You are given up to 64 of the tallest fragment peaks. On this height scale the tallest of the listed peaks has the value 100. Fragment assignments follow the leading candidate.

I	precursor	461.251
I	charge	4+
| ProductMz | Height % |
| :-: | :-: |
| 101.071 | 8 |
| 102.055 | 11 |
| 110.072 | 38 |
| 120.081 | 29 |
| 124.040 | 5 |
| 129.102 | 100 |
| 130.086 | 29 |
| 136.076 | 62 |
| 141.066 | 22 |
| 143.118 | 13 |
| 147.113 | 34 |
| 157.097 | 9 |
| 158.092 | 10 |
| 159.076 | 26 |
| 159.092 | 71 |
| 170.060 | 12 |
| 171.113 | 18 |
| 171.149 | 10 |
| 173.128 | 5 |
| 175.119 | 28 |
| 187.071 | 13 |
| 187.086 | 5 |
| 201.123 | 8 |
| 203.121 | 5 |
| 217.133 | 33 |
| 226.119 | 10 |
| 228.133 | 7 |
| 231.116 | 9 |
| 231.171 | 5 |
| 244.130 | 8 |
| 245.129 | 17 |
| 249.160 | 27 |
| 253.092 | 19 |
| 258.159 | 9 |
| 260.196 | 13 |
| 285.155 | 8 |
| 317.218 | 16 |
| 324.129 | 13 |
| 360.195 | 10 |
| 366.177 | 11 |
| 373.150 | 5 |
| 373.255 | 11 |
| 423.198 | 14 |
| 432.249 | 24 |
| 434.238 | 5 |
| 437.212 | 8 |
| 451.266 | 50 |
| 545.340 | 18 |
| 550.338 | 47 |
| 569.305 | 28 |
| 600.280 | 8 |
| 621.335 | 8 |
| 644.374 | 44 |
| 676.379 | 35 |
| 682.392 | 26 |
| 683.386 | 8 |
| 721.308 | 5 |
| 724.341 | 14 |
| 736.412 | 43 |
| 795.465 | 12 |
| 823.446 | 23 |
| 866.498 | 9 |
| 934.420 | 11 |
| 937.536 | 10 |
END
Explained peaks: 110.072: immonium H | 129.102: y(1)-H2O | 130.086: y(1)-NH3 | 136.076: immonium Y | 143.118: a(2) | 147.113: y(1) | 171.113: b(2) | 228.133: b(3) | 285.155: y(5)++ | 317.218: y(3) | 324.129: int(HDA) | 366.177: int(LHD) | 423.198: int(HDAV) | 432.249: y(4) | 434.238: int(KYAA) | 437.212: int(LHDA) | 569.305: y(5) | 682.392: y(6) | 795.465: y(7) | 866.498: y(8) | 937.536: y(9)
Top candidate: LGGVGDDKYAAILHDAVK
Certainty: 99%
PTMs: none
Theoretical neutral mass: 1840.9683 Da
Bond coverage: 10 of 17
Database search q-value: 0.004
Source protein: adenosine kinase (NCU00414, Q7RYP8)
Protein positions: 191-208
Taxon: Neurospora crassa
Observed mass: 1840.975 Da

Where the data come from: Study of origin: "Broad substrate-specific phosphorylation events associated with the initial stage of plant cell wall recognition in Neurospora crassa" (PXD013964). The biological source of the sample is Neurospora crassa. Mycelia lysed, reduced, alkylated, trypsin digested, C18 desalted; 200 µg peptides enriched for phosphopeptides by Fe3+-NTA IMAC; label-free LC-MS/MS on Q Exactive (HF) for global and phospho-proteome. Sample details: strain: FGSC 2489; genotype: wild type; medium: Vogel's salts, pre-grown on 2% sucrose; treatment: glucomannodextrins; dose: 2 mM; time: 2 minute. Proteolysis: trypsin.